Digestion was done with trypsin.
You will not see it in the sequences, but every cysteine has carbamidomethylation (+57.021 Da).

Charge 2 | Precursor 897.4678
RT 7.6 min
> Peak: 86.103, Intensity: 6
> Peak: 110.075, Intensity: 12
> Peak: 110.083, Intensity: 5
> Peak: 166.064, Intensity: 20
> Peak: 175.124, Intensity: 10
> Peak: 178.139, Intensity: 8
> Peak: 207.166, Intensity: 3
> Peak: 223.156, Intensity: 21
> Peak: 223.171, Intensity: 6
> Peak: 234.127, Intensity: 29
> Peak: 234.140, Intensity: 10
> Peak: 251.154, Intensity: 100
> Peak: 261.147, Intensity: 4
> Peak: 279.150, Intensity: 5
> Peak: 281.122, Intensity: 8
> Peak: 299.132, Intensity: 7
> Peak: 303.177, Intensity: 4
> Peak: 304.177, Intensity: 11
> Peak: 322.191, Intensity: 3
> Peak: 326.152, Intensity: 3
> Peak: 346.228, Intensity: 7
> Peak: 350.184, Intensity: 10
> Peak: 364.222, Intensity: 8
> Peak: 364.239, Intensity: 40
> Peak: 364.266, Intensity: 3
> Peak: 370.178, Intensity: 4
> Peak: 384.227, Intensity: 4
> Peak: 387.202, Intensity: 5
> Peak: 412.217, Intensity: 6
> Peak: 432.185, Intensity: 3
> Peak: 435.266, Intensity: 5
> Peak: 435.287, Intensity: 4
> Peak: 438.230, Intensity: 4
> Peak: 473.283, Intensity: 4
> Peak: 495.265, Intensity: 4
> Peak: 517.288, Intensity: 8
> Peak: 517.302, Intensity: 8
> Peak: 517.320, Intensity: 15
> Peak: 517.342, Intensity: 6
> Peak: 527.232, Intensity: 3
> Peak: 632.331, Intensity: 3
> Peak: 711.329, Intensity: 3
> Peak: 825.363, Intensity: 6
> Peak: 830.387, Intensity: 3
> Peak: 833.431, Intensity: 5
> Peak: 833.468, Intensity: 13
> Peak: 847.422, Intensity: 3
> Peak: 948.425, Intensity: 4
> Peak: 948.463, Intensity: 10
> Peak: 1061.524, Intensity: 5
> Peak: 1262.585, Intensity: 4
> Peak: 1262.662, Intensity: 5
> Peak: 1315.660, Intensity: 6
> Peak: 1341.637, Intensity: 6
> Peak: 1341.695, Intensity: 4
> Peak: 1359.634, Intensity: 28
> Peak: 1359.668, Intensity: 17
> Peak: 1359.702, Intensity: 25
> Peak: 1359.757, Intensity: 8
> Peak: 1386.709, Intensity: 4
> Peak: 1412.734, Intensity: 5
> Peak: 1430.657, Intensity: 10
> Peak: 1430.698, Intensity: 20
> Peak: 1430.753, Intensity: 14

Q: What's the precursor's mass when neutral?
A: In daltons, 1792.921, from (m/z − 1.00728) × 2.

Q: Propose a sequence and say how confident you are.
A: {"IHIAPSNITNTDITQR": "99%"}

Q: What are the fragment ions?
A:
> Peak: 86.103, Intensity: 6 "unknown"
> Peak: 110.075, Intensity: 12 "unknown"
> Peak: 110.083, Intensity: 5 "unknown"
> Peak: 166.064, Intensity: 20 "unknown"
> Peak: 175.124, Intensity: 10 "y1"
> Peak: 178.139, Intensity: 8 "unknown"
> Peak: 207.166, Intensity: 3 "unknown"
> Peak: 223.156, Intensity: 21 "a2"
> Peak: 223.171, Intensity: 6 "unknown"
> Peak: 234.127, Intensity: 29 "unknown"
> Peak: 234.140, Intensity: 10 "unknown"
> Peak: 251.154, Intensity: 100 "b2"
> Peak: 261.147, Intensity: 4 "unknown"
> Peak: 279.150, Intensity: 5 "unknown"
> Peak: 281.122, Intensity: 8 "int. PSN-H2O"
> Peak: 299.132, Intensity: 7 "int. PSN"
> Peak: 303.177, Intensity: 4 "y2"
> Peak: 304.177, Intensity: 11 "unknown"
> Peak: 322.191, Intensity: 3 "int. HIA"
> Peak: 326.152, Intensity: 3 "unknown"
> Peak: 346.228, Intensity: 7 "b3-H2O"
> Peak: 350.184, Intensity: 10 "unknown"
> Peak: 364.222, Intensity: 8 "unknown"
> Peak: 364.239, Intensity: 40 "b3"
> Peak: 364.266, Intensity: 3 "unknown"
> Peak: 370.178, Intensity: 4 "unknown"
> Peak: 384.227, Intensity: 4 "unknown"
> Peak: 387.202, Intensity: 5 "y3-NH3"
> Peak: 412.217, Intensity: 6 "int. PSNI"
> Peak: 432.185, Intensity: 3 "unknown"
> Peak: 435.266, Intensity: 5 "b4"
> Peak: 435.287, Intensity: 4 "unknown"
> Peak: 438.230, Intensity: 4 "unknown"
> Peak: 473.283, Intensity: 4 "unknown"
> Peak: 495.265, Intensity: 4 "unknown"
> Peak: 517.288, Intensity: 8 "unknown"
> Peak: 517.302, Intensity: 8 "y4"
> Peak: 517.320, Intensity: 15 "unknown"
> Peak: 517.342, Intensity: 6 "unknown"
> Peak: 527.232, Intensity: 3 "unknown"
> Peak: 632.331, Intensity: 3 "y5"
> Peak: 711.329, Intensity: 3 "unknown"
> Peak: 825.363, Intensity: 6 "unknown"
> Peak: 830.387, Intensity: 3 "y7-NH3"
> Peak: 833.431, Intensity: 5 "unknown"
> Peak: 833.468, Intensity: 13 "unknown"
> Peak: 847.422, Intensity: 3 "y7"
> Peak: 948.425, Intensity: 4 "unknown"
> Peak: 948.463, Intensity: 10 "y8"
> Peak: 1061.524, Intensity: 5 "y9"
> Peak: 1262.585, Intensity: 4 "unknown"
> Peak: 1262.662, Intensity: 5 "y11"
> Peak: 1315.660, Intensity: 6 "unknown"
> Peak: 1341.637, Intensity: 6 "unknown"
> Peak: 1341.695, Intensity: 4 "y12-H2O"
> Peak: 1359.634, Intensity: 28 "unknown"
> Peak: 1359.668, Intensity: 17 "unknown"
> Peak: 1359.702, Intensity: 25 "y12"
> Peak: 1359.757, Intensity: 8 "unknown"
> Peak: 1386.709, Intensity: 4 "unknown"
> Peak: 1412.734, Intensity: 5 "y13-H2O"
> Peak: 1430.657, Intensity: 10 "unknown"
> Peak: 1430.698, Intensity: 20 "y13"
> Peak: 1430.753, Intensity: 14 "unknown"